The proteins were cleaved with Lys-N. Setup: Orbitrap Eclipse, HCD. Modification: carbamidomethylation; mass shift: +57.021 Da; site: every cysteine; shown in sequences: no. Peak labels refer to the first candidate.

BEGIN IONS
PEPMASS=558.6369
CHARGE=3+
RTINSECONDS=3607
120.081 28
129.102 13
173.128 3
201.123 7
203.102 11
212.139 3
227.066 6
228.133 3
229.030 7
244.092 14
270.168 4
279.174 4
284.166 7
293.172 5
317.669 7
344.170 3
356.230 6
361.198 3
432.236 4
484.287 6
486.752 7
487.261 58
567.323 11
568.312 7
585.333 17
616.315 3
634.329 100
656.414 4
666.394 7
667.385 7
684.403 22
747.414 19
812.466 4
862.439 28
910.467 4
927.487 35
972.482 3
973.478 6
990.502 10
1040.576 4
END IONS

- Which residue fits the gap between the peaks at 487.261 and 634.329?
  The separation is 147.068, consistent with phenylalanine (F) at residue mass 147.068.

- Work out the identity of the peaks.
  y6+ 634.33
y5+ 487.26
b8+ 927.49
y8+ 862.44
immonium F 120.08
b6+ 684.40
y7+ 747.41
b5+ 585.33
internal QD 244.09
y2+ 203.10
b5-H2O+ 567.32
y9+ 990.50
b6-NH3+ 667.39
b6-H2O+ 666.39
b5-NH3+ 568.31
internal TV 201.12
y6++ 317.67
y9-H2O++ 486.75
b5-H2O++ 284.17
y9-NH3+ 973.48
b3+ 356.23
b4+ 484.29
b5++ 293.17
b7+ 812.47
b8-NH3+ 910.47
internal FGRA 432.24
b9+ 1040.58
internal FGR 361.20
internal VQ 228.13
y6-H2O+ 616.32
internal TV-CO 173.13
y9-H2O+ 972.48

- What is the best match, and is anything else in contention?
  KVQQTVQDLFGRAPS - 0.99